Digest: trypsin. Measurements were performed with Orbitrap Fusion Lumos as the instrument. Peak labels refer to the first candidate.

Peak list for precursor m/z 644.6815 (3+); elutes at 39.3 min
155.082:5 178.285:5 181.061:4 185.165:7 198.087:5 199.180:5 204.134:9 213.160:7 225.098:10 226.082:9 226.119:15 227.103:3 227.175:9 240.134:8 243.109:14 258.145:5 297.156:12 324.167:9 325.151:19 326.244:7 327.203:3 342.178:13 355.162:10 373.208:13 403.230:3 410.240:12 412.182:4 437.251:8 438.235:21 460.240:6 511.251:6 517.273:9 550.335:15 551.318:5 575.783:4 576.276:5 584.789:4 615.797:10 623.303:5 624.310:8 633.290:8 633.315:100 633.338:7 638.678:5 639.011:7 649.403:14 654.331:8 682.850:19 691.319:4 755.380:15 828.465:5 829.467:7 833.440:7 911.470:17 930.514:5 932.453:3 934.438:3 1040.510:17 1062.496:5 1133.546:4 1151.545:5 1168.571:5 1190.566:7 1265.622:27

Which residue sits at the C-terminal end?
Lysine [K].

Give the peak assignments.
y12++: 633.315
y12: 1265.622
b4-NH3: 438.235
b3-NH3: 325.151
y13++: 682.850
y10: 1040.510
y9: 911.470
b5-H2O: 550.335
y7: 755.380
int PQ: 226.119
b6-H2O: 649.403
b2: 243.109
b3: 342.178
int PQE: 355.162
b2-H2O: 225.098
b3-H2O: 324.167
y5: 517.273
int LL: 227.175
y2: 204.134
b2-NH3: 226.082
y6: 654.331
b4-H2O: 437.251
y12-H2O++: 624.310
int GVT-H2O: 240.134
int VL-CO: 185.165
prec-NH3+++: 639.011
int VL: 213.160
int VLL: 326.244
int PQEGV: 511.251
y11-NH3: 1151.545
b5-NH3: 551.318
prec-H2O+++: 638.678
int LL-CO: 199.180
int GVT: 258.145
y11-NH3++: 576.276
y11: 1168.571
int PQEG: 412.182
y11++: 584.789
y11-H2O++: 575.783
int NVL: 327.203
y4: 403.230

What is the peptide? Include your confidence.
QNVLLVPQEGVTHNAQGK [confident, 99%]